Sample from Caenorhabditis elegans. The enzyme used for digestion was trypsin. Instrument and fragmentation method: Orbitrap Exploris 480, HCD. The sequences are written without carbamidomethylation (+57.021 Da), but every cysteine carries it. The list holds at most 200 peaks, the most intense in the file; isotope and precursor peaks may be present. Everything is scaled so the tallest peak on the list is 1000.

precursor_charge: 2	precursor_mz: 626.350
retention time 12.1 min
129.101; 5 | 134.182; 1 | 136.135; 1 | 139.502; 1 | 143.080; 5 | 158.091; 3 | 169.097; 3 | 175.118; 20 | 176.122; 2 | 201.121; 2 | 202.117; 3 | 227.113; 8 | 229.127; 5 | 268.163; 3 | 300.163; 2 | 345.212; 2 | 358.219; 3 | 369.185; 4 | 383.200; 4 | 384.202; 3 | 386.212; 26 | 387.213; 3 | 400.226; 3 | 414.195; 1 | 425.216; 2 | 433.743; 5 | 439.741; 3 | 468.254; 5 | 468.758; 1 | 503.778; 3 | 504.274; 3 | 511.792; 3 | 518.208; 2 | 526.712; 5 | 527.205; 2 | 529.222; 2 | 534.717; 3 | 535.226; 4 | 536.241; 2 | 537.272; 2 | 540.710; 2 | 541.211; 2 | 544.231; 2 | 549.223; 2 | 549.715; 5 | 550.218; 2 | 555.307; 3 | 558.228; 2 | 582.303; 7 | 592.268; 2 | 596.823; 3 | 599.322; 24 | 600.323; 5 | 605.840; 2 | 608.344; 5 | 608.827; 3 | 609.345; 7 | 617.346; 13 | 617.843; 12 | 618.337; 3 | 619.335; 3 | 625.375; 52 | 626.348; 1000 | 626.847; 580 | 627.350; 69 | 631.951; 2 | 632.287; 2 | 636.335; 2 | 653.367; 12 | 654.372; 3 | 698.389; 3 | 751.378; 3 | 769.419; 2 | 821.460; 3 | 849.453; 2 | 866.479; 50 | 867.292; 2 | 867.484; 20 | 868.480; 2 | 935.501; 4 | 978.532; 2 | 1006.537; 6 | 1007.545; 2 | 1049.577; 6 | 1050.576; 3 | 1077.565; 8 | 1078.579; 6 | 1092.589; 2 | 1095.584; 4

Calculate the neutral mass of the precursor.
The expression (m/z − 1.00728) × 2 evaluates to 1250.685 Da.

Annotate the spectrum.
y1 175.118; y7 599.322; y7++ 300.163; y8 698.389; y9 769.419; y10 866.479; y10++ 433.743; y11++ 511.792; y12++ 555.307; b2 143.080; b4 386.212; b7 653.367; b9 821.460; b10++ 439.741; b11 935.501; b11++ 468.254; b12 1006.537; b12++ 503.778; b13 1077.565; y1-NH3 158.091; y2-NH3 229.127; y7-NH3 582.303; y10-NH3 849.453; y12-NH3 1092.589; b4-NH3 369.185; b6-NH3 537.272; b7-NH3 636.335; a3 202.117; a4 358.219; a7 625.375; a13 1049.577; prec-H2O++ 617.346; prec++ 626.348; int PA 169.097; int PAV 268.163; y1 iso1 176.122; b4 iso1 387.213; b11++ iso1 468.758; y7 iso1 600.323; prec-H2O++ iso1 617.843; prec++ iso1 626.847; prec++ iso2 627.350; b7 iso1 654.372; y10 iso1 867.484; y10 iso2 868.480; b12 iso1 1007.545; a13 iso1 1050.576

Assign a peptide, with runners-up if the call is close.
  AASRPAVPAGGAAR | high

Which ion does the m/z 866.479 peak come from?
mz=866.479; ion=y10; description=the last 10 residues (PAVPAGGAAR), charge 1+

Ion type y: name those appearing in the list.
y1, y7, y8, y9, y10, y11 and y12.

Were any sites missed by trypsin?
No, none.

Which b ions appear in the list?
b2, b4, b7, b9, b10, b11, b12 and b13.